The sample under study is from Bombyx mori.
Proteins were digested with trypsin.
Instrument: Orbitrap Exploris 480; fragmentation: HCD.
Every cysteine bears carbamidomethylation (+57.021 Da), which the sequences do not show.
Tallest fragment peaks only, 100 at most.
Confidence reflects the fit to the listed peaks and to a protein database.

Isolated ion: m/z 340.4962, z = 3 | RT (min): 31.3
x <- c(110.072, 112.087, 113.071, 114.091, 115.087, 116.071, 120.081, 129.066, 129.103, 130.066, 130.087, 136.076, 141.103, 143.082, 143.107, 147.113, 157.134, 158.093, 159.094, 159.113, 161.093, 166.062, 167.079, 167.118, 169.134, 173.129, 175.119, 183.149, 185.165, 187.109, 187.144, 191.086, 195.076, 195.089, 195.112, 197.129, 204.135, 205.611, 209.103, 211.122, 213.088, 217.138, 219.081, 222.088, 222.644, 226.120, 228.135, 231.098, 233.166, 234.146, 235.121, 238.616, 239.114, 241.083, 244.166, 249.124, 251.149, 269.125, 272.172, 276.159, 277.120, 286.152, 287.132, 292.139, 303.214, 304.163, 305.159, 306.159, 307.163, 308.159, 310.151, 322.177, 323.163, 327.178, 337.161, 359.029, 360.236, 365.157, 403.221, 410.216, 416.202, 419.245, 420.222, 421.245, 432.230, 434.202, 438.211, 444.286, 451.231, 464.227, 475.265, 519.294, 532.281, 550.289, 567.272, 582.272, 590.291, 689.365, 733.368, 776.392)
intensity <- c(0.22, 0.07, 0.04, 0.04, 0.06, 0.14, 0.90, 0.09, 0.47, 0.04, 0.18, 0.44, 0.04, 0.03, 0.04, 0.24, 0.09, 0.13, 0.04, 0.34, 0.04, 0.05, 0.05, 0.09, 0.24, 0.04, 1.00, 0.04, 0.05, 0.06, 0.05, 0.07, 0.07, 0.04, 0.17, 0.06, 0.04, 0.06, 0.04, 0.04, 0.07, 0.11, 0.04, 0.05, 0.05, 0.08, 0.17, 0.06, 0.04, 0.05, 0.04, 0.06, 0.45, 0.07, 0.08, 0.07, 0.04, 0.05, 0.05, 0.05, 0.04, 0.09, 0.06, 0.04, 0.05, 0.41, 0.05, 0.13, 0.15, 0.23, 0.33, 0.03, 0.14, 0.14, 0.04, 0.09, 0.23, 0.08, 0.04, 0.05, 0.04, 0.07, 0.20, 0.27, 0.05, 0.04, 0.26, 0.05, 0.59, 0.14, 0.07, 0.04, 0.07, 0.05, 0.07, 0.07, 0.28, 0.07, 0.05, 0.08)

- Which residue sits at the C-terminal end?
  The residue is arginine (R).

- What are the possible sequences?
    THAQMFER [99%]

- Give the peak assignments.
  175.119 -> y1, 120.081 -> immonium F, 451.231 -> y3, 239.114 -> b2, 304.163 -> y2, 310.151 -> b3, 438.211 -> b4, 110.072 -> immonium H, 158.093 -> y1-NH3, 286.152 -> y2-H2O, 226.120 -> y3 2+, 112.087 -> immonium R-NH3, 582.272 -> y4, 287.132 -> y2-NH3, 410.216 -> a4, 434.202 -> y3-NH3, 292.139 -> b3-H2O, 337.161 -> int. HAQ, 211.122 -> a2

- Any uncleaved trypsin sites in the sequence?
  Zero missed sites.

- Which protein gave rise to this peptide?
  Bifunctional glutamate/proline--tRNA ligase (A0A8R2HP68), residues 1432 to 1439 (not unique: other genes encoding it, 1).